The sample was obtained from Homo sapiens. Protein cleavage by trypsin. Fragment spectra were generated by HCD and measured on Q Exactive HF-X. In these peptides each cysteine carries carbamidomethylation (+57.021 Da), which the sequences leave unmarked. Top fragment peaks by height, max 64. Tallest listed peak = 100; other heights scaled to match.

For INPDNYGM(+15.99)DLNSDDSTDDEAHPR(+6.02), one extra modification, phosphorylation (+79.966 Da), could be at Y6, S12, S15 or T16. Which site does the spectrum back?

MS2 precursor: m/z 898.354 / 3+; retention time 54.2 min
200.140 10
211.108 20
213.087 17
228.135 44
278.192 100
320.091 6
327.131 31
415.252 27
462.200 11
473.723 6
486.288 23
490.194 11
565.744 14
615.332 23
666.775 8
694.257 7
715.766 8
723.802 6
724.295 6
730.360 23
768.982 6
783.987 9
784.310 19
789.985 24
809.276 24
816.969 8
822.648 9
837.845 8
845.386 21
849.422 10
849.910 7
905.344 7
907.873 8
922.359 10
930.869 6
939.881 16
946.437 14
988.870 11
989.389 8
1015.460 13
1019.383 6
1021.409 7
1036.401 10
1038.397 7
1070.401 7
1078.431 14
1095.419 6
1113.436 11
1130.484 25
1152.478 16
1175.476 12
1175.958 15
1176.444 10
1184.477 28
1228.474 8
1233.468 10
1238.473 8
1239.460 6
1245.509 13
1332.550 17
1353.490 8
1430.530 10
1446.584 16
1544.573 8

Localized to S15: INPDNYGM(+15.99)DLNSDDS(+79.97)TDDEAHPR(+6.02). Ion(s) y8++ at 473.723 and y8 at 946.437: match for S15, no match for T16. The assignment to S15 agrees with y9 at 1113.436 and y10 at 1228.474, while the assignment to S12 does not. The evidence from y17++ at 988.870, b9 at 1036.401 and y9 at 1113.436 fits S15 and not Y6.

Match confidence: confident, 98%
Fragment ions: 200.140 = a2; 211.108 = b2-NH3; 213.087 = internal PD; 228.135 = b2; 278.192 = y2; 320.091 = internal GM(+15.99)D; 327.131 = internal NPD; 415.252 = y3; 473.723 = y8++; 486.288 = y4; 490.194 = internal PDNY; 565.744 = y10-H3PO4++; 615.332 = y5; 666.775 = y12-H3PO4++; 694.257 = internal PDNYGM(+15.99); 715.766 = y12++; 723.802 = y13-H3PO4++; 730.360 = y6; 822.648 = y21+++; 837.845 = y15-H3PO4++; 845.386 = y7; 939.881 = y17-H3PO4++; 946.437 = y8; 988.870 = y17++; 1015.460 = y9-H3PO4; 1019.383 = b9-NH3; 1021.409 = y18-H3PO4++; 1036.401 = b9; 1038.397 = y18-CH4SO++; 1070.401 = y18++; 1078.431 = y19-H3PO4++; 1095.419 = y9-H2O; 1113.436 = y9; 1130.484 = y10-H3PO4; 1184.477 = y21-H3PO4++; 1228.474 = y10; 1233.468 = y21++; 1245.509 = b11-H2O; 1332.550 = b12-H2O; 1430.530 = y12; 1446.584 = y13-H3PO4; 1544.573 = y13